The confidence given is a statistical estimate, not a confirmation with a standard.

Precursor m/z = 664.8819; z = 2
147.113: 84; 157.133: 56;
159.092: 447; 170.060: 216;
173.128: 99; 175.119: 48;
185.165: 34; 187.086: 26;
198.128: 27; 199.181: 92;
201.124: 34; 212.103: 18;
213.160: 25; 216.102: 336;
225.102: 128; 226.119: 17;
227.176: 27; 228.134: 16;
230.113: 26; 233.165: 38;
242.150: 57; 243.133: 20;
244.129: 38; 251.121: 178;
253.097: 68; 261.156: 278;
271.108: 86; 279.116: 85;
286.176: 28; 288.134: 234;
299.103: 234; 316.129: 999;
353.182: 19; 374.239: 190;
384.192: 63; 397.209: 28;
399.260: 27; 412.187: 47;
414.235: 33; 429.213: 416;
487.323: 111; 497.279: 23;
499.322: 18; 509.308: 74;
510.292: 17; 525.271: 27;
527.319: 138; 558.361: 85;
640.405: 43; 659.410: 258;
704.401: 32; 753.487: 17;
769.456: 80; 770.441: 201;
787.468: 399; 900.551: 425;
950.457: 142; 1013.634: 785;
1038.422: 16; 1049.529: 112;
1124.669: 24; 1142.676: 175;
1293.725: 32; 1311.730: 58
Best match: WELIQTALLNK (prob. 0.99)
PTMs: none
Chemical formula: C62H101N15O17
Monoisotopic mass: 1327.7500 Da
Error: -0.6 ppm
Explained intensity: 68%
Backbone bonds with an ion: 10 of 10
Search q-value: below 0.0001
Precursor neutral mass: 1327.749 Da
Assignments: 147.113 -> y1, 159.092 -> imm. W, 199.181 -> internal LI-CO, 212.103 -> internal QT-H2O, 227.176 -> internal LI, 228.134 -> internal LN, 230.113 -> internal QT, 242.150 -> internal IQ, 243.133 -> internal EL, 244.129 -> y2-NH3, 261.156 -> y2, 286.176 -> internal TAL, 288.134 -> a2, 316.129 -> b2, 374.239 -> y3, 399.260 -> internal TALL, 414.235 -> internal IQTA, 429.213 -> b3, 487.323 -> y4, 558.361 -> y5, 659.410 -> y6, 769.456 -> y7-H2O, 770.441 -> y7-NH3, 787.468 -> y7, 900.551 -> y8, 1013.634 -> y9, 1124.669 -> y10-H2O, 1142.676 -> y10

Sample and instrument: The sample was taken from Mus musculus. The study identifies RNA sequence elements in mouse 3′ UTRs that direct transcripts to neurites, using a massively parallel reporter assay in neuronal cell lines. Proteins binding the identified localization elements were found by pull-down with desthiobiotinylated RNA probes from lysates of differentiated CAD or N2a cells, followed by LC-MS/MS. Conditions of this sample: material: RNA pull-down eluate from differentiated neuronal cell lysate; extract: desthiobiotinylated RNA affinity purification. Digest: trypsin. The experiment used Q Exactive HF as its mass spectrometer. Multiply charged fragments may be listed at their singly charged m/z, since the data were charge-deconvoluted.